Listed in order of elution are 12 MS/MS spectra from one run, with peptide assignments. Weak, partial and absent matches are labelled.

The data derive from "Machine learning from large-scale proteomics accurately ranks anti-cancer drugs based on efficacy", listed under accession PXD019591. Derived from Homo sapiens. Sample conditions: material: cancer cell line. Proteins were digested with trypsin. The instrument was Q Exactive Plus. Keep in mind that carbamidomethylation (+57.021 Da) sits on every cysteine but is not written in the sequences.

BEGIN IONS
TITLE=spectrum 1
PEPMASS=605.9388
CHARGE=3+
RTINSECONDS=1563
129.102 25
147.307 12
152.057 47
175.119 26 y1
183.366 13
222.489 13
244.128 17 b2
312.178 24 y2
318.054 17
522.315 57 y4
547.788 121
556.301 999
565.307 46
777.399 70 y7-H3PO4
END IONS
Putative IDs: {"KDPSGASNPSADS[Phospho]PLHR": 0.85}

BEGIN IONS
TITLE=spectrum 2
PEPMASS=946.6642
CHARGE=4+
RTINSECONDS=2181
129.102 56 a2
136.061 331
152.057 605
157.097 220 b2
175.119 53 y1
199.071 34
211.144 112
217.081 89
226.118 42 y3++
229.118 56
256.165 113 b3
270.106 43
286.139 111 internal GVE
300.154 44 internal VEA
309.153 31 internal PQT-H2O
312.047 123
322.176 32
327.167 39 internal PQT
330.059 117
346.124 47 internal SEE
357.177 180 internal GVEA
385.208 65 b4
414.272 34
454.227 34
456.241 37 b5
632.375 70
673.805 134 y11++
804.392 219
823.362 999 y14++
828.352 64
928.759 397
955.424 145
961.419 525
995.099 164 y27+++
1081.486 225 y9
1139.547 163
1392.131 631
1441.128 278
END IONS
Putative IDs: {"VGVEASEET[Phospho]PQTSSSSARPGTPSDHQSQEASQFER": 0.25, "VGVEASEETPQTSSSSARPGT[Phospho]PSDHQSQEASQFER": 0.15, "VGVEAS[Phospho]EETPQTSSSSARPGTPSDHQSQEASQFER": 0.10, "VGVEASEETPQTS[Phospho]SSSARPGTPSDHQSQEASQFER": 0.10}
The peaks do not settle the modification site.

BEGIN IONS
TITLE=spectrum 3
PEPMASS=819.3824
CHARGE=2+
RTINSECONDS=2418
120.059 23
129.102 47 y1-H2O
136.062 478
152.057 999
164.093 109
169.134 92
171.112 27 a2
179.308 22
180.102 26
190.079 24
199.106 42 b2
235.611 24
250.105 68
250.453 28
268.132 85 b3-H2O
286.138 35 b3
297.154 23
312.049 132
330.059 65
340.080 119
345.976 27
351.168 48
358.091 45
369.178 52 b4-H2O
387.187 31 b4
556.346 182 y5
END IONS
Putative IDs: {"TPSTPVACS[Phospho]TPAQLK": 0.60, "TPSTPVACST[Phospho]PAQLK": 0.15, "TPST[Phospho]PVACSTPAQLK": 0.10}
The peaks do not settle the modification site.

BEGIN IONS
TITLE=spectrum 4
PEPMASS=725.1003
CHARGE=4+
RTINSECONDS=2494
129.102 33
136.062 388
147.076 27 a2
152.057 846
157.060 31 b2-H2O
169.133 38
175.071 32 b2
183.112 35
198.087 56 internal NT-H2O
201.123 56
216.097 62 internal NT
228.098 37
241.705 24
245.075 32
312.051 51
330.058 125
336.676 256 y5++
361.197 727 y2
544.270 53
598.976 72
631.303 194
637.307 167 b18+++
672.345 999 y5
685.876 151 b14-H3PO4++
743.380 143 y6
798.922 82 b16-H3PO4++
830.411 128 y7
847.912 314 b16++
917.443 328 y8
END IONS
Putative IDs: {"SSS[Phospho]PALKPKPNPPSPENTASSAPVDWR": 0.50, "SSSPALKPKPNPPS[Phospho]PENTASSAPVDWR": 0.35}
The peaks do not settle the modification site.

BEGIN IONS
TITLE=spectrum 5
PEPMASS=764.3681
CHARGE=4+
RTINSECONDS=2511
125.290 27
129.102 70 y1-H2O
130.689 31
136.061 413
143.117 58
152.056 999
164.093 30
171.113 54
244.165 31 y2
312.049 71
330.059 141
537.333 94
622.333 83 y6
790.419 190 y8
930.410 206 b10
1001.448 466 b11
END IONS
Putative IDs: {"KVDEGAGDSAAVASGGAQTLALAGS[Phospho]PAPSGHPK": 0.50, "KVDEGAGDSAAVAS[Phospho]GGAQTLALAGSPAPSGHPK": 0.05}
The peaks do not settle the modification site.

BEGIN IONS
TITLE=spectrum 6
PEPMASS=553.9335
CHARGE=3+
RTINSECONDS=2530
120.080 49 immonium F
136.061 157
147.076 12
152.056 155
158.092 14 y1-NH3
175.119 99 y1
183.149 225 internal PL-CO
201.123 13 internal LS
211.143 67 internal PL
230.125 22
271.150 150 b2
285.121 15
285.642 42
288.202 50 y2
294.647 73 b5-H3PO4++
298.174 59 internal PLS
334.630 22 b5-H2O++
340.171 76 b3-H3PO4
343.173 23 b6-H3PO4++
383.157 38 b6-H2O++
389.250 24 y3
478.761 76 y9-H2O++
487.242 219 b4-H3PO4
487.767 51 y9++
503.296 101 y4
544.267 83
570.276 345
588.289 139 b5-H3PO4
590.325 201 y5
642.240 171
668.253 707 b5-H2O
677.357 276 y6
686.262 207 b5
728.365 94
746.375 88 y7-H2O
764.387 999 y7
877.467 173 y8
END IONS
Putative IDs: {"RNS[Phospho]FTPLSSSNTIR": 0.99}

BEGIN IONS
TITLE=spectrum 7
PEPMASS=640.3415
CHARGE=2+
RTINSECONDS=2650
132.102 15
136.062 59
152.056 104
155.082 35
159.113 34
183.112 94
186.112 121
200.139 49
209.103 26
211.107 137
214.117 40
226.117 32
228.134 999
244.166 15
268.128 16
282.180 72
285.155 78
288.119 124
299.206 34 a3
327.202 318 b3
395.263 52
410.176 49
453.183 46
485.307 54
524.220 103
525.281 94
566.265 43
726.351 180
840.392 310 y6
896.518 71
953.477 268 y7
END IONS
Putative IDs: {"VLNLT[Phospho]ERQVK": 0.60}

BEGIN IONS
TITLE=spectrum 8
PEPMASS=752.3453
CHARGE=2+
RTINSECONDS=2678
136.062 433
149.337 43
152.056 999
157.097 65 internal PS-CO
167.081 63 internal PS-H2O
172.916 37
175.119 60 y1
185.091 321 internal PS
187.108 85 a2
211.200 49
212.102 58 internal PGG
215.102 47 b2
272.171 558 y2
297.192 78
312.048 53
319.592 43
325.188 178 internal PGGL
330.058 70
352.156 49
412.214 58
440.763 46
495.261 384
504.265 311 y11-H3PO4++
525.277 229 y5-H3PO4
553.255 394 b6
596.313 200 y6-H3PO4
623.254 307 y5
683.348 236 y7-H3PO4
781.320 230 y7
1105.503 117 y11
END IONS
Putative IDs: {"DVPSPGGLSAPSS[Phospho]PR": 0.95, "DVPSPGGLSAPS[Phospho]SPR": 0.05}
The peaks do not settle the modification site.

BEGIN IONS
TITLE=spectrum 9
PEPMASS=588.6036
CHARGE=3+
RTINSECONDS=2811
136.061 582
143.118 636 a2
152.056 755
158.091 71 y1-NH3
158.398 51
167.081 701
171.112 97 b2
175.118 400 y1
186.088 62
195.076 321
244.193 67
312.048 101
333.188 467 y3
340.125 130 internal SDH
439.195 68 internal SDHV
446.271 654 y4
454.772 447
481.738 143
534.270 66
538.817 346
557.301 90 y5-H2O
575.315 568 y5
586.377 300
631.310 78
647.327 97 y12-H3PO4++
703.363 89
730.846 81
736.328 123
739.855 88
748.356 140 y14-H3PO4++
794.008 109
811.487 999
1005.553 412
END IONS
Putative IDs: {"GLSDHVS[Phospho]LDGQELGTR": 0.80, "GLS[Phospho]DHVSLDGQELGTR": 0.10}
The peaks do not settle the modification site.

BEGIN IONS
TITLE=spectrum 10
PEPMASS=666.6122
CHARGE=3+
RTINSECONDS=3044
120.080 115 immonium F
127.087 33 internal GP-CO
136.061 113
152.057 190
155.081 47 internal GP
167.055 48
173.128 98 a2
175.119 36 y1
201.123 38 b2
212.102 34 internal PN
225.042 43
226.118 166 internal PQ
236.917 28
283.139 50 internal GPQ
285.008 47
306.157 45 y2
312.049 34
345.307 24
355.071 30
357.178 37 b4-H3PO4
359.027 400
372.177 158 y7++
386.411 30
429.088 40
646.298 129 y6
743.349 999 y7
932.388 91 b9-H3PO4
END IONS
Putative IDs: {"SLSS[Phospho]PNCFGPQPGGPEMR": 0.70, "SLS[Phospho]SPNCFGPQPGGPEMR": 0.20}
The peaks do not settle the modification site.

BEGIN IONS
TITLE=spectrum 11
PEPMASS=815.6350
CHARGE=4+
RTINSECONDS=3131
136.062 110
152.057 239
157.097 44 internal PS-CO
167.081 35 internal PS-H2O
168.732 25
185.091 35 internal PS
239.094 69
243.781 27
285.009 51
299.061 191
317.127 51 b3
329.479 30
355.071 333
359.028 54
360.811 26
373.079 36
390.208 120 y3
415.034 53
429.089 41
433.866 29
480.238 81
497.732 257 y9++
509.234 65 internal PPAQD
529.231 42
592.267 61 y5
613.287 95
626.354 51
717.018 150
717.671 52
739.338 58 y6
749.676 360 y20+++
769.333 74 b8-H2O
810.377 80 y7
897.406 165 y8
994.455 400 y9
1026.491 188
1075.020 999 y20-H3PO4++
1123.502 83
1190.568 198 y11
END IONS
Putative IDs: {"MGQAPSQSLLPPAQDQPRS[Phospho]PVPSAFSDQSR": 0.90}

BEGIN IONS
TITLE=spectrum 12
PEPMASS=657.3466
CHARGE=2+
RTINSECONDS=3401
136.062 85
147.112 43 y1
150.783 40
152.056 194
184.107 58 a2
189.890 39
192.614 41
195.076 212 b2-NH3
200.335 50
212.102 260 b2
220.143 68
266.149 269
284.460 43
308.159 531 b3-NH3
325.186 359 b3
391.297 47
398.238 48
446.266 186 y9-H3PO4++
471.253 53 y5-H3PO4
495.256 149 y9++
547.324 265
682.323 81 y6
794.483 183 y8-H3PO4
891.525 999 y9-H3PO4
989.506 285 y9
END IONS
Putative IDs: {"NPLPPILGS[Phospho]PTK": 0.80, "NPLPPILGSPT[Phospho]K": 0.20}
The peaks do not settle the modification site.